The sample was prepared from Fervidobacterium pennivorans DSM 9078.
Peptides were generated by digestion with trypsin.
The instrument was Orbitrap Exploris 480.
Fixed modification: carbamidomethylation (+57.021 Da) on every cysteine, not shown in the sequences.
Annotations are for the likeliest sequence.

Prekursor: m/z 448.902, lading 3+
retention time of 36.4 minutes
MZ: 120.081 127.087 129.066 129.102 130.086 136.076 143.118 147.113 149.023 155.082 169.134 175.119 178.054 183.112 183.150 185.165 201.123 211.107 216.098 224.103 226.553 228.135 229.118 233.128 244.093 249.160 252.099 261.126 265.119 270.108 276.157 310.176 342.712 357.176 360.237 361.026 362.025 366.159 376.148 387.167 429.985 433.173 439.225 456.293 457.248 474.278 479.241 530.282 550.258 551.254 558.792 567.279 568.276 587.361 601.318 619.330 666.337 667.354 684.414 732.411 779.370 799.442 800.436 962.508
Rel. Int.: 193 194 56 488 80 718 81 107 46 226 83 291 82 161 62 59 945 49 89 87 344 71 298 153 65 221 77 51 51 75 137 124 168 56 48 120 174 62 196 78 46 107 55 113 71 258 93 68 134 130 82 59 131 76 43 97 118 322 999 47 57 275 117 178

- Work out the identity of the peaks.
  175.119 y1 | 360.237 y3 | 474.278 y4 | 587.361 y5 | 684.414 y6 | 342.712 y6^2 | 799.442 y7 | 962.508 y8 | 530.282 y9^2 | 558.792 y10^2 | 229.118 b2 | 457.248 y4-NH3 | 211.107 b2-H2O | 201.123 a2 | 127.087 int(GP-CO) | 155.082 int(GP) | 228.135 int(IN) | 233.128 int(PY-CO) | 261.126 int(PY) | 270.108 int(DGP) | 376.148 int(PYD) | 433.173 int(DGPY) | 136.076 Y immonium

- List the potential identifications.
  IDGPYDPINGKR
Probability correct: 0.99

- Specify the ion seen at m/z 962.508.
  The signal at m/z 962.508 corresponds to y8, namely the last 8 residues (YDPINGKR), charge 1+.

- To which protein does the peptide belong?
  Glycogen debranching enzyme GlgX (Ferpe_0213, H9UA21), residues 94 to 105.

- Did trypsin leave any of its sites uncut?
  The count is 1, after K11.